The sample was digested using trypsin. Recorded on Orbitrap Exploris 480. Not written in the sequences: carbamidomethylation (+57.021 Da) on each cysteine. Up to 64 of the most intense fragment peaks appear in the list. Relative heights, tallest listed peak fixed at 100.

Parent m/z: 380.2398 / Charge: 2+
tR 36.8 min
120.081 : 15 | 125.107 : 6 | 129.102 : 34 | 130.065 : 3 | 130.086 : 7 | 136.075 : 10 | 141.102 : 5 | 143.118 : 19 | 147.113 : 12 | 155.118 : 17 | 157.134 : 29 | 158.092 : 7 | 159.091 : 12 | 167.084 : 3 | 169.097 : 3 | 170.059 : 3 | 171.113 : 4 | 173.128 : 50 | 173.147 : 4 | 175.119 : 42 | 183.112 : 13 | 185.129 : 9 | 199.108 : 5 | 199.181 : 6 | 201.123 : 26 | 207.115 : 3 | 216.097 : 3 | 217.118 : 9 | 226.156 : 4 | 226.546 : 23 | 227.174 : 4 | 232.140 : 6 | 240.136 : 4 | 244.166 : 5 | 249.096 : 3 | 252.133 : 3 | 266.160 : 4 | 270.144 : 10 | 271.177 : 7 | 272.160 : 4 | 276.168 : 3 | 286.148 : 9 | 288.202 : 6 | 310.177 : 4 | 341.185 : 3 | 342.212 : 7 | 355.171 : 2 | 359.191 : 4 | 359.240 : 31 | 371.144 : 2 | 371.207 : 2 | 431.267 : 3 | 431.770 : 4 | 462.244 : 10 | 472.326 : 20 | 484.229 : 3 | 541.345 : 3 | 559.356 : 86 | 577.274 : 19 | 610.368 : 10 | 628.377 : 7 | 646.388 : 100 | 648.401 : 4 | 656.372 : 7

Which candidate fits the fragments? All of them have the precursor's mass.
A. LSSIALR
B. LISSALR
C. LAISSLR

A - LSSIALR. Matched ions (b and y): 7 for A, 5 for B and 4 for C.

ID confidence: 99%
Labelled peaks: 646.388 = y6 | 559.356 = y5 | 173.128 = a2 | 175.119 = y1 | 359.240 = y3 | 157.134 = int IA-CO | 201.123 = b2 | 472.326 = y4 | 183.112 = b2-H2O | 270.144 = b3-H2O | 185.129 = int IA | 271.177 = y2-NH3 | 158.092 = y1-NH3 | 342.212 = y3-NH3 | 628.377 = y6-H2O | 288.202 = y2 | 272.160 = int SIA | 359.191 = int SSIA | 541.345 = y5-H2O